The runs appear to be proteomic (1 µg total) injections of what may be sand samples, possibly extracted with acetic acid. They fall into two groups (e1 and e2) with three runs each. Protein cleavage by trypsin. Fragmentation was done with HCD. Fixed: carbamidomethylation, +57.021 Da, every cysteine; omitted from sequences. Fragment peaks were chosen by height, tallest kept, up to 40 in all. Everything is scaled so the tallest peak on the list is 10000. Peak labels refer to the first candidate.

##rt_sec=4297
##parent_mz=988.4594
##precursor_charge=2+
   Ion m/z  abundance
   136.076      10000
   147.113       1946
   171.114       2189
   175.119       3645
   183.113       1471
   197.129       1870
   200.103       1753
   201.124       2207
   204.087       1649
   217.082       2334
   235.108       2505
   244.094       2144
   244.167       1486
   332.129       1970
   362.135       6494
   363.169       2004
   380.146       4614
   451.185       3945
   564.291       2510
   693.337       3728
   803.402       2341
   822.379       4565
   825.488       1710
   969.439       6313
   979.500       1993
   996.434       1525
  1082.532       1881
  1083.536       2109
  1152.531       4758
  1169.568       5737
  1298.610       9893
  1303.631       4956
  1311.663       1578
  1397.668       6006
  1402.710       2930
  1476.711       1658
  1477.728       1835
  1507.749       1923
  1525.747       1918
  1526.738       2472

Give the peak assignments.
y1 = 175.12 | y4 = 564.29 | y5 = 693.34 | y6 = 822.38 | y7 = 969.44 | y8 = 1082.53 | y9 = 1169.57 | y10 = 1298.61 | y11 = 1397.67 | y12 = 1525.75 | b2 = 217.08 | b3 = 380.15 | b4 = 451.19 | y9-NH3 = 1152.53 | b3-H2O = 362.14 | int(SL-H2O) = 183.11 | int(AQ) = 200.10 | int(SL) = 201.12 | int(YA) = 235.11 | int(YAQ) = 363.17 | immonium Y = 136.08 | y8 isotope = 1083.54 | y12 isotope = 1526.74

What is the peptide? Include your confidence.
DTYAQVESLFEEQNFR (confidence 0.99)